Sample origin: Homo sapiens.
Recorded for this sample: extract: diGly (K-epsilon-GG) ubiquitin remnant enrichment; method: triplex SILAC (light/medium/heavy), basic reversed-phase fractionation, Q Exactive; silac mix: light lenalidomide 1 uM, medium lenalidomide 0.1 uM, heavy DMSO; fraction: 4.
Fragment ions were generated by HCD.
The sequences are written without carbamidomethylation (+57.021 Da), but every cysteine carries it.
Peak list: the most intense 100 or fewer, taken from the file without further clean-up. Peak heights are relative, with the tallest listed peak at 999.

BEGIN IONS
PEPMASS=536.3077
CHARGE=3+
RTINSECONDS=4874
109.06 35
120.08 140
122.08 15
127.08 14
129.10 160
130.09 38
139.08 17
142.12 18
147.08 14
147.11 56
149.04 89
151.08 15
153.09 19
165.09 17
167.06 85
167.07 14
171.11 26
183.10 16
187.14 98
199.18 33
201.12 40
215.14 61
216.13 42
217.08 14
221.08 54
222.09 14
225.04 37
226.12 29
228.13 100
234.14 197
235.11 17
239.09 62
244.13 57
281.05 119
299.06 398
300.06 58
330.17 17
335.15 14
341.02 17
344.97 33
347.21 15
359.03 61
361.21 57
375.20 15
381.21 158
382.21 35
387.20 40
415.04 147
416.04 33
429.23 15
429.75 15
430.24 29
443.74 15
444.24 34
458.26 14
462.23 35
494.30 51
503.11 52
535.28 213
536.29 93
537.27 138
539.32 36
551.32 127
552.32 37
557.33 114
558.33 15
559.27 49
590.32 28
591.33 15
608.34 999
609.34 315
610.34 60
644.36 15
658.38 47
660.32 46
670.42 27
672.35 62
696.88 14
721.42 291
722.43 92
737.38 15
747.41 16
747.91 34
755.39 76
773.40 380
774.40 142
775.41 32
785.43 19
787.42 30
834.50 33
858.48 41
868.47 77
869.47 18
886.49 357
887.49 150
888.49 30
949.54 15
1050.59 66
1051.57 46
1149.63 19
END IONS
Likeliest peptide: LTDKVTDLLGGLFSK
Confidence: 0.99
Other possibilities: n/a
Calculated mass: 1605.8978 Da; Backbone bonds with an ion: 14 of 14; Precursor neutral mass: 1605.901 Da
Ion assignments: y1+ = 147.11, y2+ = 234.14, y3+ = 381.21, y4+ = 494.30, y5+ = 551.32, y6+ = 608.34, y7+ = 721.42, y7++ = 361.21, y8+ = 834.50, y9+ = 949.54, y10+ = 1050.59, y13++ = 696.88, y14++ = 747.41, b2+ = 215.14, b3+ = 330.17, b4+ = 458.26, b5+ = 557.33, b6+ = 658.38, b7+ = 773.40, b7++ = 387.20, b8+ = 886.49, b8++ = 443.74, y1-H2O+ = 129.10, y1-NH3+ = 130.09, y2-H2O+ = 216.13, y2-NH3++ = 109.06, y6-H2O+ = 590.32, b5-H2O+ = 539.32, b7-H2O+ = 755.39, b8-H2O+ = 868.47, a2+ = 187.14, internal LG = 171.11, internal VT = 201.12, internal TD = 217.08, internal LGG = 228.13, internal FS = 235.11, internal DK = 244.13, internal GGLF = 375.20, internal VTDL = 429.23, imm(F) = 120.08, y3+ isotope = 382.21, y5+ isotope = 552.32, y6-H2O+ isotope = 591.33, y6+ isotope = 609.34, y6+ 2nd isotope = 610.34, y7+ isotope = 722.43, b7+ isotope = 774.40, b7+ 2nd isotope = 775.41, b8-H2O+ isotope = 869.47, b8+ isotope = 887.49, b8+ 2nd isotope = 888.49